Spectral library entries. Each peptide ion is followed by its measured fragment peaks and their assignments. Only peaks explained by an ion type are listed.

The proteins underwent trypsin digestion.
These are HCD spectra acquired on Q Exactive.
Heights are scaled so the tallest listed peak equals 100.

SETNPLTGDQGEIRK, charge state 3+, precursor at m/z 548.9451
183.150 28 internal PL-CO
189.088 64 a2+
198.087 6 internal TN-H2O
199.072 6 b2-H2O+
211.145 18 internal PL
216.099 20 internal TN
217.082 59 b2+
300.120 11 b3-H2O+
312.193 10 internal PLT
318.131 11 b3+
357.203 8 y6-NH3++
365.715 7 y6++
414.162 7 b4-H2O+
416.299 13 y3+
484.244 12 internal PLTGD
502.264 29 y9++
558.807 13 y10++
598.328 16 y11-H2O++
602.365 19 y5+
607.333 100 y11++
664.356 11 y12++
713.393 7 y6-NH3+
714.879 15 y13++
730.422 27 y6+
845.444 7 y7+
902.472 32 y8+
1003.521 52 y9+
1116.605 8 y10+
1213.653 11 y11+
ID confidence: confident, 99%